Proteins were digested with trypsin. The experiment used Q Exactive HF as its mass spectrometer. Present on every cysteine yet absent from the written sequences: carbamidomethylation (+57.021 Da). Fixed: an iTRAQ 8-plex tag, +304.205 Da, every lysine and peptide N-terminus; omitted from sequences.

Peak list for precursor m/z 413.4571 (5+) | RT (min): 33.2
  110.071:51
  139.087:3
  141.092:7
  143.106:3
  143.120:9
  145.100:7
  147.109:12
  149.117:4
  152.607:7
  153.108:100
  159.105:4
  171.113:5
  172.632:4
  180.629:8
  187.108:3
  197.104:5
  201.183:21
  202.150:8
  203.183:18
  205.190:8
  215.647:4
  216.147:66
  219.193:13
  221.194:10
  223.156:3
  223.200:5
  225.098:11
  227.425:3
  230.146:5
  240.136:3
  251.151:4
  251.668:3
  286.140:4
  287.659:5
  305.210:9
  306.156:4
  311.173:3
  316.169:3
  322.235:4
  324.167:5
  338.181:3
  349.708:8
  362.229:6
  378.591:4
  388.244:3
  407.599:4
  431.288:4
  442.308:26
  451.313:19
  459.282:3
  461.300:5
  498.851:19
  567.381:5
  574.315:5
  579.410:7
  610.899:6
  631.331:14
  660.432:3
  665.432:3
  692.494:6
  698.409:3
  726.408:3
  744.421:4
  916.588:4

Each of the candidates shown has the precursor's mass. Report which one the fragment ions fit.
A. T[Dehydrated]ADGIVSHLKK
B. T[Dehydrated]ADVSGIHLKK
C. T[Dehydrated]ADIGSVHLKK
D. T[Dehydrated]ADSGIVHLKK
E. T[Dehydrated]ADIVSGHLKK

A
Matched fragment ions of the b and y series: 13 for A, 8 for B, 10 for C, 8 for D and 8 for E.

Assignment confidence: fairly confident
Peak labels:
451.31	y1
442.31	y2^2+
498.85	y3^2+
567.38	y4^2+
378.59	y4^3+
610.90	y5^2+
407.60	y5^3+
660.43	y6^2+
388.24	b1
459.28	b2
574.32	b3
631.33	b4
744.42	b5
726.41	b5-18
431.29	a2
286.14	internal DGI
338.18	internal SHL
110.07	Imm-H
305.21	intact tag